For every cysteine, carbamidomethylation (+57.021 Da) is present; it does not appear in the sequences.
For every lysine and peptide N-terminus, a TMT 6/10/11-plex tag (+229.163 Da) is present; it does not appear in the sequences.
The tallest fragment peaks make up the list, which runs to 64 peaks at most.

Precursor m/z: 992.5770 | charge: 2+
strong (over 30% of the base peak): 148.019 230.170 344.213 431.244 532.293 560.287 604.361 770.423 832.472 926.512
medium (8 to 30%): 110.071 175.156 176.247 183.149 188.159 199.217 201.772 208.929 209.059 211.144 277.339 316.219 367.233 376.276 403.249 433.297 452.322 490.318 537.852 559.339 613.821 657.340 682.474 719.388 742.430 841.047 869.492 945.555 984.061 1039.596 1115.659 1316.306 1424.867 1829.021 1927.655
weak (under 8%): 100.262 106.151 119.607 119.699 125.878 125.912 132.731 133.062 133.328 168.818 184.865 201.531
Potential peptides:
1. NSEPLVGIILDNGGK: almost certain
Mods: only the fixed ones; Molecular formula: C82[13C]8H152N20[15N]2O27; Source protein: Collagen alpha-1(XIV) chain (Col14a1, Q80X19); Protein positions: 1313-1327; Species: Mus musculus; Precursor neutral mass: 1983.139 Da
Peaks accounted for: 376.276 [y1] | 433.297 [y2] | 490.318 [y3] | 604.361 [y4] | 719.388 [y5] | 832.472 [y6] | 945.555 [y7] | 1115.659 [y9] | 1424.867 [y12] | 344.213 [b1] | 431.244 [b2] | 560.287 [b3] | 657.340 [b4] | 770.423 [b5] | 869.492 [b6] | 926.512 [b7] | 1039.596 [b8] | 316.219 [a1] | 403.249 [a2] | 532.293 [a3] | 742.430 [a5] | 984.061 [precursor-17^2] | 183.149 [int. PL-28] | 211.144 [int. PL] | 367.233 [int. PLVG] | 230.170 [tag ion]

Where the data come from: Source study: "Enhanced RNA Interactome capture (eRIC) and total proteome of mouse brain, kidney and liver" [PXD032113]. In terms of species, the sample is from Mus musculus. Experimental condition: strain: C57BL/6J; genotype: wild type. Protease: trypsin. Spectra were acquired on Orbitrap Fusion Lumos.